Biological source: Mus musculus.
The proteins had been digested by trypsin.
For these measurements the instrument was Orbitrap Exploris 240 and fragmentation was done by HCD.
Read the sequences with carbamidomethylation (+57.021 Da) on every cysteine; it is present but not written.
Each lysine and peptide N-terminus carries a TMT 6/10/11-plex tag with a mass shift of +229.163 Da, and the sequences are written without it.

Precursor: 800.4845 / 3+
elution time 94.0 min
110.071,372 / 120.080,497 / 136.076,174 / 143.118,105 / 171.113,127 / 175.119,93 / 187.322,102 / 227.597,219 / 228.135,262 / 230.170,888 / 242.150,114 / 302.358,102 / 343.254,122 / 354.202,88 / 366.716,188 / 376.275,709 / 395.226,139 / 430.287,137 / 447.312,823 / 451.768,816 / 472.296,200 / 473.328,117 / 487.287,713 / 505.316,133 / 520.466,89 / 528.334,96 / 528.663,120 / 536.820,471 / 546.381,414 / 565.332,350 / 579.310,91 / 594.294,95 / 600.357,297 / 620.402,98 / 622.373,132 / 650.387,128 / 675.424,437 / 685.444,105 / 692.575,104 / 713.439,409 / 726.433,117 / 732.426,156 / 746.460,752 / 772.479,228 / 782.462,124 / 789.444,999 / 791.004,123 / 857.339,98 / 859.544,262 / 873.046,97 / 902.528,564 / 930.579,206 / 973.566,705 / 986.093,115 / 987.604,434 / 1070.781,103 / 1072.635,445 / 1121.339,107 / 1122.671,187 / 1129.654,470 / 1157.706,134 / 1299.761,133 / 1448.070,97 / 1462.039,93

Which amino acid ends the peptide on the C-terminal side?
K (lysine).

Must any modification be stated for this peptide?
No, none.

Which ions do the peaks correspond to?
imm F 120.080
int. GL-CO 143.118
int. GL 171.113
int. GGL 228.135
cleaved tag 230.170
int. GLA 242.150
b1+ 343.254
y1+ 376.275
y2-NH3+ 430.287
y2+ 447.312
b3+ 528.334
y3+ 546.381
y4+ 675.424
b5+ 732.426
y5+ 746.460
b6+ 789.444
y6+ 859.544
b7+ 902.528
y7+ 930.579
b8+ 973.566
y8+ 987.604
b9+ 1072.635
b10+ 1129.654
y10+ 1157.706
b12+ 1299.761

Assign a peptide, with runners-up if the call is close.
LANFGGLAVGLGIGALAEVAK
ID confidence: 99%
Other possibilities: none in contention

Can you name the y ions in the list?
y1, y2, y3, y4, y5, y6, y7, y8 and y10.

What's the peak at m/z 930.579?
The peak at m/z 930.579 is the ion y7+, which here means the last 7 residues (ALAEVAK), charge 1+.